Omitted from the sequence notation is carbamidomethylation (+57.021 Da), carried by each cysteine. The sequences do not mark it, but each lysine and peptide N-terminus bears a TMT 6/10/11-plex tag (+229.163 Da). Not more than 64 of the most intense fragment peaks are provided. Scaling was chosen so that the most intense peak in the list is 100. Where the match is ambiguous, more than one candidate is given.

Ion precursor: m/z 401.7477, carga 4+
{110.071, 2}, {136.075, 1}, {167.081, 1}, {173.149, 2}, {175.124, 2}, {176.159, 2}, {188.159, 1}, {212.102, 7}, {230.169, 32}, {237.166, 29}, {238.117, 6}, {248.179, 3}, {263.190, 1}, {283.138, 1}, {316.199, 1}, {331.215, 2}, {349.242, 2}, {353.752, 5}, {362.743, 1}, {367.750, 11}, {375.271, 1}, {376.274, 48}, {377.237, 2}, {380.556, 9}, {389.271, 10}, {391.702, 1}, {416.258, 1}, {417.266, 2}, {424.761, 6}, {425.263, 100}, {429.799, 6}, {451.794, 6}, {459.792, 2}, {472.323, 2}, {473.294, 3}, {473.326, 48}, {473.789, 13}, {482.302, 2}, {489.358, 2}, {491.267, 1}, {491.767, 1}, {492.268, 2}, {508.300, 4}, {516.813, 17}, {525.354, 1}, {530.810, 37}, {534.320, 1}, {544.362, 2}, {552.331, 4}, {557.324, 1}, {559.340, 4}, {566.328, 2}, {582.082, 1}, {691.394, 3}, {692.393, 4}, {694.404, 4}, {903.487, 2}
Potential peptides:
* FKDPNAPK, probability 0.99
Chemical formula: C66[13C]12H125N14[15N]3O18; Explained intensity: 72%; Stretches of unproven order: none
Peaks accounted for:
ion	m/z
b3++	425.263
y1	376.274
y2	473.326
b5++	530.810
whole tag	230.169
y2++	237.166
b4++	473.789
b2++	367.750
internal-PN	212.102
b1	377.237
a1	349.242
b6++	566.328
y3	544.362
b3-H2O++	416.258
internal-PNA	283.138
b6-H2O++	557.324

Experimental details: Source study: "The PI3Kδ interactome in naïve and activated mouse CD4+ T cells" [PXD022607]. Species of origin: Mus musculus. Sample details: material: CD4+ T cell blasts; extract: streptavidin affinity purification; mixed: p110δ-AviTag vs control pull-down, unstimulated vs TCR-stimulated. enzyme=trypsin. The peptide ions were fragmented by HCD; the mass spectrometer was Q Exactive Plus.